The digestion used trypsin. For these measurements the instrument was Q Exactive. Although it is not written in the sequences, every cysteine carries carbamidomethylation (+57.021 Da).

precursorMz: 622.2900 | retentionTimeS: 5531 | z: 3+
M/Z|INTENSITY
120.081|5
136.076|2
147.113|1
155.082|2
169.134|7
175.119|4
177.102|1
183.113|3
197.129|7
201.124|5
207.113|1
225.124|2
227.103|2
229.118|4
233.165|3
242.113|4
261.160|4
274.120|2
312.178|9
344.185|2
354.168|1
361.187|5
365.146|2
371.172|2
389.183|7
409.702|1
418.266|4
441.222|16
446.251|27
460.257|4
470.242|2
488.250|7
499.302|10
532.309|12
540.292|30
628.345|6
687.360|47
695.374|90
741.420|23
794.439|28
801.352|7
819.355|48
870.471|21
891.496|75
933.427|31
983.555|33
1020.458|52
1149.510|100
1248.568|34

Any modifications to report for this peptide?
The answer is no.

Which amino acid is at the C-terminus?
Arginine (R).

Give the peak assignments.
120.081  immonium F
155.082  internal-PG
175.119  y1
201.124  a2
229.118  b2
242.113  internal-PGS
312.178  y2
344.185  y5 2+
389.183  internal-PGSF
409.702  y6 2+
441.222  y3
488.250  internal-PGSFV
540.292  y4
687.360  y5
933.427  y7
1020.458  y8
1149.510  y9
1248.568  y10

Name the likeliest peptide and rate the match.
LDPGSFVESDMFVEHR
Est. probability: 99%
Also possible: none close